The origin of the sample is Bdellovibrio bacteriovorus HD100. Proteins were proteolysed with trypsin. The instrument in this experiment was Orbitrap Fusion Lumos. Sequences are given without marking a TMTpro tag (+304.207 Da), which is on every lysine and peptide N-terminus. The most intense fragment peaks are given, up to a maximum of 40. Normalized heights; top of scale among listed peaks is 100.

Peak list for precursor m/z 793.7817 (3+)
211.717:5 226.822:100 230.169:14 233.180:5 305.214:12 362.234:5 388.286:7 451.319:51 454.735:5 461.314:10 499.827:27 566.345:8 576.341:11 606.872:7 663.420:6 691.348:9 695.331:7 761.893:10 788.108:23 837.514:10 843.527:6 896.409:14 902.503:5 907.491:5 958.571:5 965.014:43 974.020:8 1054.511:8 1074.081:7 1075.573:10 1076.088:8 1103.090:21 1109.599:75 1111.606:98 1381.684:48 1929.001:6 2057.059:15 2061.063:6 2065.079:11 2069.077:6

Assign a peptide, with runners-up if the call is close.
RDGEYEIVDKDK (0.99)

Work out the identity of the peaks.
305.214 [intact tag]; 451.319 [y1]; 461.314 [b1]; 499.827 [y3++]; 566.345 [y2]; 576.341 [b2]; 606.872 [y5++]; 663.420 [y6++]; 691.348 [b9++]; 788.108 [precursor-NH3+++]; 902.503 [y10++]; 907.491 [b10++]; 965.014 [b11++]; 1054.511 [b6]; 1381.684 [b9]; 1929.001 [b11]

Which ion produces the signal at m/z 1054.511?
m/z 1054.511: b6, the first 6 residues (RDGEYE), charge 1+.